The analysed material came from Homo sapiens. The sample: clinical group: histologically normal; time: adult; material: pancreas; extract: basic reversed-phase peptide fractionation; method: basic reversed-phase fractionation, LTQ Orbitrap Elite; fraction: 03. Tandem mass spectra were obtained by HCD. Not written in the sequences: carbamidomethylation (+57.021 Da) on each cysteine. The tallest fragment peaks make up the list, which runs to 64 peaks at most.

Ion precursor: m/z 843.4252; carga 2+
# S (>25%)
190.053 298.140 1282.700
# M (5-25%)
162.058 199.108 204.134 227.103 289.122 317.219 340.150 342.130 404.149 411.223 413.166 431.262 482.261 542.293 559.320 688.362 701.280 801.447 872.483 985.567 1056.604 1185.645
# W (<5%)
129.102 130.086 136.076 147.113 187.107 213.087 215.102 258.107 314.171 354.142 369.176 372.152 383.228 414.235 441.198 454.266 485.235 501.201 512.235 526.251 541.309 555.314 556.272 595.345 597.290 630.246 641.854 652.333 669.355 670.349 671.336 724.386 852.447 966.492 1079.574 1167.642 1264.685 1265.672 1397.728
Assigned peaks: 129.102 = y1-H2O | 130.086 = y1-NH3 | 147.113 = y1 | 162.058 = a1 | 187.107 = y2-NH3 | 190.053 = b1 | 199.108 = PE-CO internal | 204.134 = y2 | 213.087 = DP internal | 215.102 = VD internal | 227.103 = PE internal | 258.107 = EQ internal | 289.122 = b2 | 298.140 = PEA internal | 314.171 = EAL internal | 317.219 = y3 | 340.150 = b3-CH4SO | 342.130 = DPE internal | 354.142 = EQN-H2O internal | 372.152 = EQN internal | 404.149 = b3 | 411.223 = PEAL internal | 413.166 = DPEA internal | 414.235 = y4-NH3 | 431.262 = y4 | 441.198 = VDPE internal | 482.261 = PEALA internal | 485.235 = IEQN internal | 501.201 = b4 | 542.293 = y5-NH3 | 559.320 = y5 | 595.345 = PEALAI internal | 630.246 = b5 | 641.854 = y12^2 | 670.349 = y6-H2O | 671.336 = y6-NH3 | 688.362 = y6 | 701.280 = b6 | 801.447 = y7 | 872.483 = y8 | 985.567 = y9 | 1056.604 = y10 | 1167.642 = y11-H2O | 1185.645 = y11 | 1264.685 = y12-H2O | 1265.672 = y12-NH3 | 1282.700 = y12 | 1397.728 = y13
Possible identities: {"[+42.0106]-M[+15.9949]VDPEALAIEQNLGK": 0.99}
PTMs: acetylation on the N-terminus and oxidation on M1
Precursor error: +1.0 ppm
Intensity explained: 90%
Cleavages seen: 14 of 14
Protein: Microtubule-associated protein 1B (MAP1B, P46821)
Protein positions: 2219-2233